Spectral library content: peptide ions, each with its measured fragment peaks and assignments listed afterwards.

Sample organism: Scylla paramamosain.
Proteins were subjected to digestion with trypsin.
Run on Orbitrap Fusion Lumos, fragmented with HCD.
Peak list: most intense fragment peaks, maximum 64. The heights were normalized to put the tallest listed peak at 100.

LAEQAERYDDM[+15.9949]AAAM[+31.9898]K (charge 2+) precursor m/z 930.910
101.071 15 Imm-Q
102.055 14 Imm-E
110.071 21
129.066 16
129.102 96 y1-H2O+
130.086 42 y1-NH3+
136.043 25
136.076 17 Imm-Y
138.055 17
143.081 20
147.113 57 y1+
155.081 15
157.133 55 a2+
173.092 16
175.119 20
178.300 96
178.307 63
183.214 13
185.129 59 b2+
201.087 37
207.080 18
212.140 17
214.118 13 internal AAA
226.118 26
227.505 14
230.150 21
235.075 14
239.242 13
240.098 29
251.114 15
256.406 13
263.893 15
269.124 15
292.133 23 y2-H2O+
299.792 15
310.143 82 y2+
311.136 18 internal AEQ-H2O
314.171 22 b3+
329.146 32 internal AEQ
340.162 16
381.181 39 y3+
439.951 15
452.217 18 y4+
489.985 15
642.311 17 b6+
676.156 16
750.305 21
776.637 14
861.337 21
910.914 17
913.331 20
933.480 18
1004.516 21
1007.403 36
1065.792 16
1076.499 40 b9+
1078.449 36
1119.544 24
1143.026 14
1174.511 15 b10-NH3+
1191.526 100 b10+
1306.390 17
1388.648 17
1539.672 22
Certainty: 90%

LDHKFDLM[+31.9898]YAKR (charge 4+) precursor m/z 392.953
101.071 6
102.055 6
110.071 59 Imm-H
112.087 12 Imm-R-NH3
113.071 6
115.087 12
116.071 12
120.081 100 Imm-F
127.087 13
129.102 69
130.086 12
136.076 41 Imm-Y
141.102 10
143.118 15
147.113 11
149.023 9
155.082 8
157.134 25
158.093 25 y1-NH3+
171.113 9
172.108 5
173.129 12
175.119 100 y1+
177.102 12
178.305 18
181.097 9
183.113 7
183.149 6
185.128 7
186.124 6
193.097 7
197.128 8
201.123 18 a2+
209.092 7
225.098 11 internal DH-CO
226.118 7
229.119 7 b2+
232.141 11
236.067 7
244.165 8
246.156 11
253.093 19 internal DH
255.145 9
272.171 7
288.203 6
299.106 8
303.215 6 y2+
328.695 8
363.699 10
374.251 13 y3+
429.221 6
447.231 23
460.289 9
468.293 11
486.305 9
537.314 12 y4+
542.305 9
575.326 25
580.284 7
589.330 15
700.345 14 y5+
747.373 15
813.429 6 y6+
894.433 6
Certainty: 90%